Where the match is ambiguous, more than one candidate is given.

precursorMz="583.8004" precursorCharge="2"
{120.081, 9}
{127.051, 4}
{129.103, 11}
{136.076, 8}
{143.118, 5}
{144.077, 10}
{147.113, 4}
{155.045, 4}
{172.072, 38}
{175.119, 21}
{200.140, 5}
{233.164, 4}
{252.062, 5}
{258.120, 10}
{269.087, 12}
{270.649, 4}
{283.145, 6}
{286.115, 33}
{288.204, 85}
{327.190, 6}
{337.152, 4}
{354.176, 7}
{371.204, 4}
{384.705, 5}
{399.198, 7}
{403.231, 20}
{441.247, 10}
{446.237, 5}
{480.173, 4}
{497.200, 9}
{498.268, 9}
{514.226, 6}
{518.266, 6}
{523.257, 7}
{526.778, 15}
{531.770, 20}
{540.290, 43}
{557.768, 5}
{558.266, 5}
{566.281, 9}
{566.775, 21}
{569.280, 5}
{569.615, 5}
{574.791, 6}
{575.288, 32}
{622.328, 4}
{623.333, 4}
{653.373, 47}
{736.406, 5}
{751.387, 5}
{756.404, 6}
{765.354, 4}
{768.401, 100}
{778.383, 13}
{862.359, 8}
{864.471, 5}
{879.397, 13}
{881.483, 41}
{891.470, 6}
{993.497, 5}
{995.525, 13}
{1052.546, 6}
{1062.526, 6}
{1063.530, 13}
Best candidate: NGNIDLHDLR
Estimated probability: 99%
Mods: none; Formula: C48H79N17O17; Monoisotopic mass: 1165.5840 Da; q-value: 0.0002
Ions assigned: 144.08: a2; 155.05: b2-17; 172.07: b2; 175.12: y1; 258.12: a3; 269.09: b3-17; 286.12: b3; 288.20: y2; 327.19: y5^2+; 371.20: a4; 384.71: y6^2+; 399.20: b4; 403.23: y3; 441.25: y7^2+; 497.20: b5-17; 498.27: y8^2+; 514.23: b5; 518.27: y9-17^2+; 526.78: y9^2+; 540.29: y4; 574.79: precursor-18^2+; 575.29: precursor-17^2+; 653.37: y5; 768.40: y6; 879.40: b8; 881.48: y7; 995.53: y8; 1052.55: y9

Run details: Enzymatic digestion was performed using trypsin. Acquisition: HCD on LTQ Orbitrap Elite.